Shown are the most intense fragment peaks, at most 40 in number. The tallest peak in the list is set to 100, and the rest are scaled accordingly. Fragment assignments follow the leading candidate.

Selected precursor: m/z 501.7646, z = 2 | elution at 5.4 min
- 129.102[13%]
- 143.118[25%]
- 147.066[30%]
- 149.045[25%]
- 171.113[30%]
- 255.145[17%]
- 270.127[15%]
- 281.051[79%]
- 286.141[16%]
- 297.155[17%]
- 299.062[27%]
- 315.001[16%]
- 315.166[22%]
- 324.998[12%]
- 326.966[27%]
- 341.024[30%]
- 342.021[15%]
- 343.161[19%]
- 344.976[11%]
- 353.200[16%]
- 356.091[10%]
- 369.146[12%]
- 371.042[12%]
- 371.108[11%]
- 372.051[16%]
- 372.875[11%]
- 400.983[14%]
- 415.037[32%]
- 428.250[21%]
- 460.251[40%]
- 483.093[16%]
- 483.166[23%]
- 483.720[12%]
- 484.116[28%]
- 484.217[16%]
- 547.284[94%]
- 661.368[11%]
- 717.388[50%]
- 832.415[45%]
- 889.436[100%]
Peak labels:
y9: 889.44
y5: 547.28
y7: 717.39
y8: 832.42
y4: 460.25
b2: 171.11
a2: 143.12
a4: 315.17
b4: 343.16
y2-NH3: 255.15
b3: 286.14
ID: IGDGLSSTPR
P(correct): 99%
Other contenders: none found
Elemental formula: C41H71N13O16
Monoisotopic mass: 1001.5142 Da
Share of listed intensity explained: 44%
Cleavages seen: 6 of 9
Protein: Rac GTPase-activating protein 1 (tum, Q9N9Z9)
Taxon: Drosophila melanogaster

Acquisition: Sampled organism(s): Drosophila melanogaster. Immunoprecipitation with anti-Hsc70-4 or control rabbit IgG, elution in Laemmli buffer, SPE cleanup, on-bead trypsin digestion, nanoLC-MS/MS on a Vanquish Neo LC coupled to an Astral mass spectrometer. Digestion was done with trypsin. The method of fragmentation was HCD.